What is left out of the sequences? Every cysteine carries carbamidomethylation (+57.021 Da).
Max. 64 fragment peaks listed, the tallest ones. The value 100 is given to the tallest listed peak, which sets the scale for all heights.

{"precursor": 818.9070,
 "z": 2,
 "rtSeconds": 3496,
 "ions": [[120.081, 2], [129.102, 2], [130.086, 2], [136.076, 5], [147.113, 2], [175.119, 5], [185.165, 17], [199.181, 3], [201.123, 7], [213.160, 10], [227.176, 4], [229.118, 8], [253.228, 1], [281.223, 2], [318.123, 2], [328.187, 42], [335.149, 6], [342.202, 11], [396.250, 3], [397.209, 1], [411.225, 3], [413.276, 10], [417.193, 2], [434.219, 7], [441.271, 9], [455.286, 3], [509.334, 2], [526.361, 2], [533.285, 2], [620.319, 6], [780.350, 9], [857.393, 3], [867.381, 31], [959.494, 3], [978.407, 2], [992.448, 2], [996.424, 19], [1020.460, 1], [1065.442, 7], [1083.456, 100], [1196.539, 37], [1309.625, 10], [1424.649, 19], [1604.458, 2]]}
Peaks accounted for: {"y1": 175.119, "y2": 335.149, "y3": 434.219, "y4": 533.285, "y5": 620.319, "y6": 780.350, "y7": 867.381, "y8": 996.424, "y9": 1083.456, "y10": 1196.539, "y11": 1309.625, "y12": 1424.649, "b2": 213.160, "b3": 328.187, "b4": 441.271, "y2-NH3": 318.123, "y3-NH3": 417.193, "y8-H2O": 978.407, "y9-H2O": 1065.442, "a2": 185.165, "a4": 413.276, "int. LL-CO": 199.181, "int. LS": 201.123, "int. LL": 227.176, "int. DL": 229.118, "int. DLL": 342.202}
Interpretation: LVDLLSESCSVVCR, probability 0.99
Precursor mass error: +2.1 ppm
Intensity explained: 90%
Bond coverage: 12 of 13
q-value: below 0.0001

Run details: Sampled organism(s): Schistosoma mansoni. Conditions of this sample: material: esophageal fragment; time: adult, 45 days after mouse infection. Enzymatic digestion was performed using trypsin.